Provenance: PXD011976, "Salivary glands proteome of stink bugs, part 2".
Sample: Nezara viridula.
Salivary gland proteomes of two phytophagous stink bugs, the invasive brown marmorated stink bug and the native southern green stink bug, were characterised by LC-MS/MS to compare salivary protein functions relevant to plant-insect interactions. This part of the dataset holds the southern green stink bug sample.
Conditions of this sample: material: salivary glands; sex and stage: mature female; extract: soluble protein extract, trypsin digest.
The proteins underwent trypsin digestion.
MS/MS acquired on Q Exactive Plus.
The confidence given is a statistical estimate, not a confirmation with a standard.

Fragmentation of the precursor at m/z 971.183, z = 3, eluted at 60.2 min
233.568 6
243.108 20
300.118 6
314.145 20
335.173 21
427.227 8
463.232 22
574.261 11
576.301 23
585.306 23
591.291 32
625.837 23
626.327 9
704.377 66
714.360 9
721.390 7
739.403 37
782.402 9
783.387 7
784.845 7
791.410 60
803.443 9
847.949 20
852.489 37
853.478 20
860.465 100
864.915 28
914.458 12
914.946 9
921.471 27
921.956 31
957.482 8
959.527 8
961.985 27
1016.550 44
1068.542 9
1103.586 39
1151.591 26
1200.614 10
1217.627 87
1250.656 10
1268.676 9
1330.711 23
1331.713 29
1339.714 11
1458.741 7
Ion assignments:
y3 +GMK	335.173
y4 +Q	463.232
y5 +Q	591.291
y6 +I	704.377
y7 +V	803.443
y8 +G	860.465
y9 +V	959.527
y10 +G	1016.550
y11 +S	1103.586
y12 +N	1217.627
y13 +I	1330.711
b7	739.403
b8 +L	852.489
b10 +SE	1068.542
b12 +TV	1268.676
b13 +A	1339.714
y5-17	574.261
y12-17	1200.614
b7-18	721.390
b11-18	1151.591
b12-18	1250.656
NQ internal	243.108
ANQ internal	314.145
ANQI internal	427.227
y13 13C	1331.713
Top candidate: IPEVTQALSETVANQINSGVGVIQQGMK
Confidence: very high, 99%
Competing matches: none
Formula: C124H211N35O43S
Calculated mass: 2910.5121 Da
Cleavages seen: 16 of 27
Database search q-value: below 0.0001